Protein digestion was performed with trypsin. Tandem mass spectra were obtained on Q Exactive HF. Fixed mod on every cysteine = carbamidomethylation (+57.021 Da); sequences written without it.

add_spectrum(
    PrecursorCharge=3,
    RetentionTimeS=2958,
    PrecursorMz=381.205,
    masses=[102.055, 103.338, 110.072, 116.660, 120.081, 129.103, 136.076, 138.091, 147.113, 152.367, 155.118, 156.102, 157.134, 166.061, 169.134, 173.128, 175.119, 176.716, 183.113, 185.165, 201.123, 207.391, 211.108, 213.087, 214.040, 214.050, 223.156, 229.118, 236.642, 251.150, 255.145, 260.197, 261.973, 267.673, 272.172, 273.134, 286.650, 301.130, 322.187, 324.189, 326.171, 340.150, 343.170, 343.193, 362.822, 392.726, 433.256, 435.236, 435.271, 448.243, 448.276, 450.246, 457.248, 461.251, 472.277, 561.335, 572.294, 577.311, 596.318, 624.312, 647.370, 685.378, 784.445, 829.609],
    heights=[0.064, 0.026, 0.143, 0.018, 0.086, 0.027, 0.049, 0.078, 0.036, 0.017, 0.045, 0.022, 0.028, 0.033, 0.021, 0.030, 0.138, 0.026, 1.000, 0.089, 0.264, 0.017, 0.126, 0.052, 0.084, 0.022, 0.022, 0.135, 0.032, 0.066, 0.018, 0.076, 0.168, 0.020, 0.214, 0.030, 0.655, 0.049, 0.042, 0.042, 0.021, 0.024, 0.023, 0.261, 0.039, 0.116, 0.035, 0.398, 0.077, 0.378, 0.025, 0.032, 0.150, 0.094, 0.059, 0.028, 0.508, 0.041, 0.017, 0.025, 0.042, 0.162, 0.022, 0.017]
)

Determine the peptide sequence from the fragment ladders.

Precursor record: m/z 381.205 | charge 3+ | neutral mass 1140.593 Da.

Starting from water plus a proton (19.018), the y series reads from the C-terminus:
y1 175.119: +156.101 = R
y2 272.172: +97.053 = P
y3 435.236: +163.064 = Y
y4 572.294: +137.058 = H
y5 685.378: +113.084 = L/I
y6 784.445: +99.067 = V
Intact peptide (MH+) less the final y ion: 357.16 = unidentified residues

Together the steps give [gap 357.16]VLHYPR, with each open stretch written as its mass. Leu and Ile weigh the same, so both are written L.

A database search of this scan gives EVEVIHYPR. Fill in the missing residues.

357.16: EVE, 357.154 by calculation
Peptide mass: 1140.593 Da (calculated).

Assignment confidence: high
Labelled peaks: 102.06 -> a1, 110.07 -> imm. H, 136.08 -> imm. Y, 175.12 -> y1, 201.12 -> a2, 211.11 -> b2-18, 223.16 -> IH-28 internal, 229.12 -> b2, 251.15 -> IH internal, 255.15 -> y2-17, 272.17 -> y2, 273.13 -> HY-28 internal, 286.65 -> y4(2+), 301.13 -> HY internal, 340.15 -> b3-18, 343.19 -> y5(2+), 392.73 -> y6(2+), 435.24 -> y3, 448.24 -> y7-18(2+), 457.25 -> y7(2+), 572.29 -> y4, 685.38 -> y5, 784.45 -> y6